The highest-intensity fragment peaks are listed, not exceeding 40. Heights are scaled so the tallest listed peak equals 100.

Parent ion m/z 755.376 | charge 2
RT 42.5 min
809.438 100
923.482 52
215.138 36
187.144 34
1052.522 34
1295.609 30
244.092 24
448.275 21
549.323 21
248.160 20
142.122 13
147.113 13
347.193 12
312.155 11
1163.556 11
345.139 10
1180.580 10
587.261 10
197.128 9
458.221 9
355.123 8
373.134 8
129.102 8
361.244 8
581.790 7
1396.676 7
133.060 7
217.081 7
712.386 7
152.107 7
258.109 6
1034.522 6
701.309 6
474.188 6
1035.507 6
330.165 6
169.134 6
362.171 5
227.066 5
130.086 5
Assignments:
y1 +K 147.11
y2 +T 248.16
y3 +L 361.24
y4 +S 448.28
y5 +T 549.32
y6 +Y 712.39
y7 +P 809.44
y8 +N 923.48
y9 +E 1052.52
y10 +Q 1180.58
y11 +D 1295.61
b2 +LT 215.14
b3 +D 330.17
b4 +Q 458.22
b5 +E 587.26
b6 +N 701.31
y1-H2O 129.10
y1-NH3 130.09
y9-H2O 1034.52
y9-NH3 1035.51
y10-NH3 1163.56
y10-H2O++ 581.79
b2-H2O 197.13
b3-H2O 312.16
a2 187.14
int. TD 217.08
int. DQ 244.09
int. QE 258.11
int. TDQ 345.14
int. DQE-H2O 355.12
int. PYT 362.17
int. DQE 373.13
Call: LTDQENPYTSLTK 99%
Formula: C65H104N16O25
Calculated mass: 1508.7359 Da
Matched intensity: 90%
Cleavages seen: 11 of 12
Neutral mass: 1508.737 Da
Residues the ladder does not order: L1-T2

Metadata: Peptides were produced with trypsin as the protease. Spectra were acquired by HCD fragmentation.